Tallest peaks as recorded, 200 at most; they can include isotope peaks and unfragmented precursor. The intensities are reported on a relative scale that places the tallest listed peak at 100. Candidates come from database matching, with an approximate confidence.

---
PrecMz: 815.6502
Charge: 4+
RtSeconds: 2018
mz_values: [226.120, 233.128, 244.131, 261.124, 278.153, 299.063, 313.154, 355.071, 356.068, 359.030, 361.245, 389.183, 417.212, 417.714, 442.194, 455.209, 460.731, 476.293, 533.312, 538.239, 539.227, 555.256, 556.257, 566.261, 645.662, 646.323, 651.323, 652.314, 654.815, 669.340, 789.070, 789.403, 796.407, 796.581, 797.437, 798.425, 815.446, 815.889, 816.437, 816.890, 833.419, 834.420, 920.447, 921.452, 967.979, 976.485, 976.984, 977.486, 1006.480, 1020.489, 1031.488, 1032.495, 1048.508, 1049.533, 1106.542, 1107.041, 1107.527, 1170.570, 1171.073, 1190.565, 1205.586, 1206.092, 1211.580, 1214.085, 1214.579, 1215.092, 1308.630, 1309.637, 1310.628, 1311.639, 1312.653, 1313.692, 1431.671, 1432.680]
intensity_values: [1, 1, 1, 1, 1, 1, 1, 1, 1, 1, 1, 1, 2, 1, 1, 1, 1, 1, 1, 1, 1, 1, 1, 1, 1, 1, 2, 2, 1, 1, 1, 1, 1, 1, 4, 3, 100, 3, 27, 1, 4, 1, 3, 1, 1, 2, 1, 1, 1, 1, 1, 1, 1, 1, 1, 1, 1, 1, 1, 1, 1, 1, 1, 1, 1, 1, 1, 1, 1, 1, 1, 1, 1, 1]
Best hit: AATSEPHPRPEHPKESSLPYQSPGLSNSMK (confidence 90%)
Mods: none
Monoisotopic mass: 3258.5728 Da
Stretches of unproven order: A1-T3, S4-H12, P13-L18, P23-L25, S26-S28, M29-K30
Peaks accounted for: 278.153 is y2 | 566.261 is y5 | 833.419 is y8 | 417.212 is y8^2 | 920.447 is y9 | 460.731 is y9^2 | 1048.508 is y10 | 1211.580 is y11 | 1308.630 is y12 | 654.815 is y12^2 | 244.131 is b3 | 1310.628 is b12 | 976.485 is b18^2 | 651.323 is b18^3 | 1106.542 is b20^2 | 1170.570 is b21^2 | 1214.085 is b22^2 | 261.124 is y2-NH3 | 1031.488 is y10-NH3 | 226.120 is b3-H2O | 313.154 is b4-H2O | 442.194 is b5-H2O | 967.979 is b18-NH3^2 | 1205.586 is b22-NH3^2 | 389.183 is internal PYQ | 417.714 is y8^2 13C | 834.420 is y8 13C | 921.452 is y9 13C | 976.984 is b18^2 13C | 977.486 is b18^2 13C2 | 1032.495 is y10-NH3 13C | 1107.041 is b20^2 13C | 1171.073 is b21^2 13C | 1206.092 is b22-NH3^2 13C | 1214.579 is b22^2 13C | 1215.092 is b22^2 13C2 | 1309.637 is y12 13C | 1311.639 is b12 13C | 1312.653 is b12 13C2

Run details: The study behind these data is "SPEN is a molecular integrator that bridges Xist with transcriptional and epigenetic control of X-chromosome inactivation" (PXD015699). In terms of species, the sample is from Mus musculus. Experimental condition: material: nuclear extract; extract: GFP-trap immunoprecipitate. The peptides come from proteins digested with trypsin. Mass spectrometer Q Exactive HF-X, fragmentation HCD.